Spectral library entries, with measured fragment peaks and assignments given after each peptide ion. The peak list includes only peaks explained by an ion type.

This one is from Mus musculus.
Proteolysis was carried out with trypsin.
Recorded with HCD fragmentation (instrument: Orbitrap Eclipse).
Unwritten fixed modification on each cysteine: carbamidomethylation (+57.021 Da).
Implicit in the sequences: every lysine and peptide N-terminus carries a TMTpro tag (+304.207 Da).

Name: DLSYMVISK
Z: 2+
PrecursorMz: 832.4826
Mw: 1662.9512
mz_values: [136.076,305.215,420.241,451.320,533.326,538.352,620.358,651.436,750.504,755.427,765.410,783.421,823.472,881.543,886.467,914.461,985.534,1013.529,1044.608,1126.614,1131.638,1213.641]
intensity_values: [8.1,23.9,93.8,40.2,17.8,52.4,40.7,45.7,21.3,22.4,16.9,47.6,8.5,23.9,14.5,100.0,14.7,88.1,17.5,47.8,8.7,13.5]
assignment: ["imm Y","intact tag","b1","y1","b2","y2","b3","y3","y4","a4","b4-H2O","b4","p-H2O 2+","y5","a5","b5","a6","b6","y6","b7","y7","b8"]
Chance of being right: 99%

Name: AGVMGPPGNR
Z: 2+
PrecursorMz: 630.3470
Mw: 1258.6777
mz_values: [175.119,272.136,305.215,348.257,366.178,376.252,426.210,433.273,443.236,504.347,523.263,532.342,540.289,580.284,597.311,621.342,621.835,663.382,711.325,720.404,728.351,827.419,867.411,884.441,971.530]
intensity_values: [31.1,11.3,27.7,17.0,8.3,29.5,14.8,29.7,8.2,22.3,52.8,65.9,33.1,38.5,40.5,10.4,7.4,40.8,11.4,100.0,37.7,18.7,6.2,52.7,6.1]
assignment: ["y1","y2-NH3","intact tag","a1","internal PPGN","b1","y4-NH3","b2","y4","a3","y5-NH3","b3","y5","y6-NH3","y6","p-H2O 2+","p-NH3 2+","b4","y7-NH3","b5","y7","y8","y9-NH3","y9","b8"]
Chance of being right: 99%